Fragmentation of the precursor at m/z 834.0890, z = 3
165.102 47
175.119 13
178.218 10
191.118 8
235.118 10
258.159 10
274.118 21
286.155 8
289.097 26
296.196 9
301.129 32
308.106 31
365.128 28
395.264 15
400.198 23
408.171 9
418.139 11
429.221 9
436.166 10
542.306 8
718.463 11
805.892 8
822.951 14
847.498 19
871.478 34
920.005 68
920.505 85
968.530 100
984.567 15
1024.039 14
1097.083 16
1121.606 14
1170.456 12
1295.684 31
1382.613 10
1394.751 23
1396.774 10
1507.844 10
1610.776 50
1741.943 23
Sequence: FC[+57.0215]GAEPPPHLVSSHHELAVLFR
Confidence: confident
PTMs: carbamidomethylation on C2 | Monoisotopic mass: 2499.2481 Da | Error: -1.2 ppm | Cleavages seen: 14 of 21 | From protein: Membrane frizzled-related protein (MFRP, Q9BY79) | Protein's organism: Homo sapiens | Residues whose order the peaks leave open: F1-C2, S12-H14, L17-F21
Marked peaks:
175.12	y1
235.12	int(PH)
289.10	int(C[+57.0215]GA)
308.11	b2
365.13	b3
408.17	a4
418.14	int(C[+57.0215]GAE)
429.22	int(PPPH)
436.17	b4
542.31	int(PPPHL)
718.46	y6
822.95	y14^2
847.50	y7
871.48	y15^2
920.01	y16^2
920.51	y16^2+i
968.53	y17^2
984.57	y8
1024.04	y18-18^2
1097.08	y20^2
1295.68	y11
1394.75	y12
1507.84	y13
1741.94	y15

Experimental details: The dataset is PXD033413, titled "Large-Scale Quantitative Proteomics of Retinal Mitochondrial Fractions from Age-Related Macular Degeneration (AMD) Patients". Sampled organism(s): Homo sapiens. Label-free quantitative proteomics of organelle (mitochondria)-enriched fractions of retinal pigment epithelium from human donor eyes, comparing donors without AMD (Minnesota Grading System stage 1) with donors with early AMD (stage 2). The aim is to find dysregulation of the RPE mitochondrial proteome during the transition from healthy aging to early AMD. Sample details: material: retinal pigment epithelium, organelle-enriched fraction; clinical group: early AMD (Minnesota Grading System stage 2). Cleaved with trypsin. The peptides were measured on Orbitrap Fusion Lumos.